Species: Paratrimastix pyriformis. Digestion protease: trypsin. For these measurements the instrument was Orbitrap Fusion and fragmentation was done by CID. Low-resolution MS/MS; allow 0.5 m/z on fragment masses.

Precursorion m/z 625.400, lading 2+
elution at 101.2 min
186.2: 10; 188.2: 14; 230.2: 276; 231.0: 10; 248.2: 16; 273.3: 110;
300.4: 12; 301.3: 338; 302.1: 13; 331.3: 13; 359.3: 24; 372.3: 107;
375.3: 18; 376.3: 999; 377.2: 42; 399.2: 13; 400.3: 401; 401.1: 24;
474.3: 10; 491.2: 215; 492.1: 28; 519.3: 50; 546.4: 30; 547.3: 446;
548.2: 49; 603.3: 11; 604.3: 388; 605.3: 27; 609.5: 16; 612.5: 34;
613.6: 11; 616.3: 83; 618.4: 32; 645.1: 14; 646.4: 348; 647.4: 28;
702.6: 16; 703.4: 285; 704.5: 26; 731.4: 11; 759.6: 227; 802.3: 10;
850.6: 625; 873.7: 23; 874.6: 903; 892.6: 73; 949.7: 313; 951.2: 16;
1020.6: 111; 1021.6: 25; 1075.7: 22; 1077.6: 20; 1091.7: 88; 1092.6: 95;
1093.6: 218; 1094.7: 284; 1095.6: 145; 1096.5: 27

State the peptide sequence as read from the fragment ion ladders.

The 2+ precursor at m/z 625.400 corresponds to a neutral mass of 1248.785 Da.

The y series is read from the C-terminus and starts from water plus a proton (19.018):
y1 376.3: +357.3 = K(+229.16)
y2 491.2: +114.9 = D
y3 604.3: +113.1 = L/I
y4 703.4: +99.1 = V
y5 850.6: +147.2 = F
y6 949.7: +99.1 = V
Last y ion to whole peptide (MH+): 300.1 = A with the terminal +229.16

Starting from a proton (1.007), the b series reads from the N-terminus:
b1 301.3: +300.3 = A with the terminal +229.16
b2 400.3: +99.0 = V
b3 547.3: +147.0 = F
b4 646.4: +99.1 = V
b5 759.6: +113.2 = L/I
b6 874.6: +115.0 = D
The gap from the last b ion to the whole peptide (MH+, less water) is 357.2, which corresponds to K(+229.16)

The spectrum is assigned to (+229.16)-AVFVIDK(+229.16), calculated mass 1248.785 Da. These steps cannot tell L from I.

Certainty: 99%
Marked peaks: 376.3 = y1; 874.6 = b6; 850.6 = y5; 547.3 = b3; 400.3 = b2; 604.3 = y3; 646.4 = b4; 301.3 = b1; 949.7 = y6; 703.4 = y4; 759.6 = b5; 491.2 = y2; 273.3 = a1; 372.3 = a2; 616.3 = prec-H2O 2+; 519.3 = a3; 548.2 = b3 M+1; 377.2 = y1 M+1; 618.4 = a4; 492.1 = y2 M+1; 647.4 = b4 M+1; 605.3 = y3 M+1; 704.5 = y4 M+1; 401.1 = b2 M+1; 359.3 = y1-NH3